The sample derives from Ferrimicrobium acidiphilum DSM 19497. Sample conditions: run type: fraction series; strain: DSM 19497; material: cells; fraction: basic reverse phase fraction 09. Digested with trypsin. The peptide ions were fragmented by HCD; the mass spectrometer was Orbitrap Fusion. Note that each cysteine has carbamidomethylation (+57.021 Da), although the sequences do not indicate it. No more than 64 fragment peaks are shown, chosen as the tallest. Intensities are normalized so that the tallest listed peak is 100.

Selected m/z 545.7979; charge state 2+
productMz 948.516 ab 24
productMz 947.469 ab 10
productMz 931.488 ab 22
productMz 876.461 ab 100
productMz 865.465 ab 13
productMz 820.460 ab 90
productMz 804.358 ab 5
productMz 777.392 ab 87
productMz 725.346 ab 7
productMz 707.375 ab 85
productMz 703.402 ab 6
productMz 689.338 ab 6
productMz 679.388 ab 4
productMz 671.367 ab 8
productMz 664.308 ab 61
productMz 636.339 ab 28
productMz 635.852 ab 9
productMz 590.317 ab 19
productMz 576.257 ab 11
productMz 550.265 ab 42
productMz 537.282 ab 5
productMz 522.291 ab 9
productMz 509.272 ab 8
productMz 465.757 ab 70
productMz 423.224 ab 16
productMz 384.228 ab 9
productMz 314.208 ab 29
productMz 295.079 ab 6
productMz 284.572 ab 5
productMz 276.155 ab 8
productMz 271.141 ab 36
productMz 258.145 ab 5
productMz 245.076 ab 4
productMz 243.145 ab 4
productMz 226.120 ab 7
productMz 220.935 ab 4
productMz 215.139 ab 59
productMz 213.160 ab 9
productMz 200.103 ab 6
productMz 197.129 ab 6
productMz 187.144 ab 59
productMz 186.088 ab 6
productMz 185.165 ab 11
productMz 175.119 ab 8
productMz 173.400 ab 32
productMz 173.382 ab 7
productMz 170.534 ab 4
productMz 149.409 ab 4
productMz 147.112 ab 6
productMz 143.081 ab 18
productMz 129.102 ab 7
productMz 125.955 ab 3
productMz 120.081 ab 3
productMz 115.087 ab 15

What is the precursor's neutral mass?
Neutral mass = 2 × (m/z − 1.00728) = 1089.581 Da.

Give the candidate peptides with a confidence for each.
TLVINPYDR (99%)

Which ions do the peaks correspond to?
* 175.119 = y1
* 550.265 = y4
* 664.308 = y5
* 777.392 = y6
* 876.461 = y7
* 215.139 = b2
* 314.208 = b3
* 197.129 = b2-H2O
* 187.144 = a2
* 537.282 = parent-NH3^2+
* 185.165 = LV-CO internal
* 213.160 = LV internal

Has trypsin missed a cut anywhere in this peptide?
None.

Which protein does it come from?
Ribosome-recycling factor (frr, A0A0D8FWE9), residues 69 to 77.